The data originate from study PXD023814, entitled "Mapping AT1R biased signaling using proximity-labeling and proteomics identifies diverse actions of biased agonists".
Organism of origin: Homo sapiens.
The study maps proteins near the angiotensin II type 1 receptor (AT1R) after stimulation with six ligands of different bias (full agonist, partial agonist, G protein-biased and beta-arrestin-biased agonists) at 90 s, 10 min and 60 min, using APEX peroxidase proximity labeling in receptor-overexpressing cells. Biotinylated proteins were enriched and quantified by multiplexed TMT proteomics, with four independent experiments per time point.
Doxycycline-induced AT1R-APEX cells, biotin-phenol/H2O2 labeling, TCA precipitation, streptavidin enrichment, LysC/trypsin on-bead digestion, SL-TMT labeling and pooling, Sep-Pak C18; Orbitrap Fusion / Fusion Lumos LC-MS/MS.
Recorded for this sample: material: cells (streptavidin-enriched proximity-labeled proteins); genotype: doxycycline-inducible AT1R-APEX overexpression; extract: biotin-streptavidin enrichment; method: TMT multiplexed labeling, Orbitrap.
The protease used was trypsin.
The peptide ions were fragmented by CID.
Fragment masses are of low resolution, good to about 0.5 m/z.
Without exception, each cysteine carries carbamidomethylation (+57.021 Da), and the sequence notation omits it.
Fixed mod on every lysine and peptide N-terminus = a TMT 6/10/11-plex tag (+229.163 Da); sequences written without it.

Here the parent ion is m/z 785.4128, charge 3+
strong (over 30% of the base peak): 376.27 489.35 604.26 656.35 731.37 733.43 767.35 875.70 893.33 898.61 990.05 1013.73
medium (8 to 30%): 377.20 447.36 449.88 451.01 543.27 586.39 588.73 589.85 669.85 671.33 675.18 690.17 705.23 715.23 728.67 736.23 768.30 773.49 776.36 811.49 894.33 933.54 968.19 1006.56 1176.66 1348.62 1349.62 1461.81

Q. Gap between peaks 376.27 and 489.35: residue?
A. A difference of 113.08 is observed; it matches leucine or isoleucine (L/I), residue mass 113.08.

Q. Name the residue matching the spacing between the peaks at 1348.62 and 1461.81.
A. The observed gap, 113.19, agrees with the residue mass of leucine or isoleucine (L/I), 113.08.

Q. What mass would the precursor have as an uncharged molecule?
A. 2353.217 Da, from (m/z − 1.00728) × 3.

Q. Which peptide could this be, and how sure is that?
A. EALIEIDYGDLCEDLK
Probability: 99%
Also possible: none close

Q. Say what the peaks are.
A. y(1) at 376.27, y(2) at 489.35, y(3) at 604.26, y(4) at 733.43, y(5) at 893.33, y(5)^2+ at 447.36, y(6) at 1006.56, y(9)^2+ at 671.33, y(10)^2+ at 728.67, b(3) at 543.27, b(4) at 656.35, b(6) at 898.61, b(6)^2+ at 449.88, b(7) at 1013.73, b(8) at 1176.66, b(8)^2+ at 588.73, b(10) at 1348.62, b(10)^2+ at 675.18, b(11) at 1461.81, b(11)^2+ at 731.37, b(12)^2+ at 811.49, b(13)^2+ at 875.70, b(14)^2+ at 933.54, b(15)^2+ at 990.05, y(3)-18 at 586.39, y(11)-18^2+ at 776.36, b(5)-18 at 767.35, y(1) isotope at 377.20, b(5)-18 isotope at 768.30, y(5) isotope at 894.33, b(10) isotope at 1349.62

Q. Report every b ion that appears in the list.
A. b3, b4, b6, b7, b8, b10, b11, b12, b13, b14 and b15.